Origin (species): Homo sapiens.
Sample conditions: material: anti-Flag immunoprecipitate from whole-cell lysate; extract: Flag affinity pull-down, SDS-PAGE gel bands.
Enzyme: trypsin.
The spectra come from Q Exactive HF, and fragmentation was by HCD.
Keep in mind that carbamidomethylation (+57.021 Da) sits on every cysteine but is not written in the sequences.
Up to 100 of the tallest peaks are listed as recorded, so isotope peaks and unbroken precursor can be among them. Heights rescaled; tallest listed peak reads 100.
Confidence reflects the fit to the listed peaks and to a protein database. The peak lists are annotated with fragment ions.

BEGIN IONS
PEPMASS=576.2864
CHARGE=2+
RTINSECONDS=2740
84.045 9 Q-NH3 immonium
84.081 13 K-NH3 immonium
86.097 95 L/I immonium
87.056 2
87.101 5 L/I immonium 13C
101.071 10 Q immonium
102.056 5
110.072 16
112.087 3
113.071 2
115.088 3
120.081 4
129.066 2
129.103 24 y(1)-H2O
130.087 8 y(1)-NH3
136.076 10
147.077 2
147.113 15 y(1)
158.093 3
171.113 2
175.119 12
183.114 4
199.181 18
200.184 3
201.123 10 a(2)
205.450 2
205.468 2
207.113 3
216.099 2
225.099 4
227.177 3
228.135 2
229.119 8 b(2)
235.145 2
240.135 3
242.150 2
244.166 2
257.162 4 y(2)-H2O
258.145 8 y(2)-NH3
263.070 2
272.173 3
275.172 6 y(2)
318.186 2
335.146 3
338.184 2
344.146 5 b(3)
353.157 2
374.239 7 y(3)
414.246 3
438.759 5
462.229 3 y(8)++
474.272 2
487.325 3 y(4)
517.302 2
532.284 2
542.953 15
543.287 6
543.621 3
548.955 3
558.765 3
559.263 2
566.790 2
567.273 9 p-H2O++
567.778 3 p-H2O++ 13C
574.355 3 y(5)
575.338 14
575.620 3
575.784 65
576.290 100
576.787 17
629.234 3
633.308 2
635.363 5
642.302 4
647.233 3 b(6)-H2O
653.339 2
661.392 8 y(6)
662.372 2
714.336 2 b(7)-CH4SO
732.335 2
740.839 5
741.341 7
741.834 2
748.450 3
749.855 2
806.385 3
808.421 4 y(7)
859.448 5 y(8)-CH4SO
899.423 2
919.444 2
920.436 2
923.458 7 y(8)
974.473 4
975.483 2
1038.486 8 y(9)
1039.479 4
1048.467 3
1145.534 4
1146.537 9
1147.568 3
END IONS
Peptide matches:
* LDDM(ox)SSIVQK: 0.99
Molecular formula: C47H82N12O19S
Calculated mass: 1150.5540 Da
Mass error: +3.7 ppm
Share of listed intensity explained: 38%
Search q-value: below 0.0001
Protein match: Nuclear RNA export factor 1 (NXF1, Q9UBU9)
Location: 280-289
Stretches of unproven order: none